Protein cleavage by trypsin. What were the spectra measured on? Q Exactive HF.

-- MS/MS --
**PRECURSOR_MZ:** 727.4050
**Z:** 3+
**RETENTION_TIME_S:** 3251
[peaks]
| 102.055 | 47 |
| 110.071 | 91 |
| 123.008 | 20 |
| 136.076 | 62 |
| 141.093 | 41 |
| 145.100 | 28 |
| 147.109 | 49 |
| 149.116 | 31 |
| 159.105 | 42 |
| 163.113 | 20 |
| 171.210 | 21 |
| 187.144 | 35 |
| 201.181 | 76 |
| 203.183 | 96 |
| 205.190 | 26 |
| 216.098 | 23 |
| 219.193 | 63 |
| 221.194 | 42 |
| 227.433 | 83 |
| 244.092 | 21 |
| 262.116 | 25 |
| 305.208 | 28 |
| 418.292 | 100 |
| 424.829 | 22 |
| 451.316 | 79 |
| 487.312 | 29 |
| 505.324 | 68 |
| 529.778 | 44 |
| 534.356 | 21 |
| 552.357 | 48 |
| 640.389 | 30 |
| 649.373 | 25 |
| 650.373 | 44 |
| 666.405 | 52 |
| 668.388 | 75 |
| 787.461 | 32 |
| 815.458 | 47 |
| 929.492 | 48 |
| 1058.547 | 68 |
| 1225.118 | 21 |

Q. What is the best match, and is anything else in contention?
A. (+304.21)-LSYFNELETINTK(+304.21) (confident)

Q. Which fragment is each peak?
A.
  451.316 y1
  552.357 y2
  666.405 y3
  418.292 b1
  505.324 b2
  668.388 b3
  815.458 b4
  929.492 b5
  1058.547 b6
  534.356 y2-H2O
  649.373 y3-NH3
  487.312 b2-H2O
  650.373 b3-H2O
  640.389 a3
  787.461 a4
  216.098 internal NT
  244.092 internal NE
  262.116 internal FN
  102.055 immonium E
  136.076 immonium Y

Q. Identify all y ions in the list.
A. y1, y2 and y3.

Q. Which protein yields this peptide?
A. Conserved oligomeric Golgi complex subunit 3 (A0A8C2NNZ7), residues 343 to 355; number of other genes with the same peptide: 4.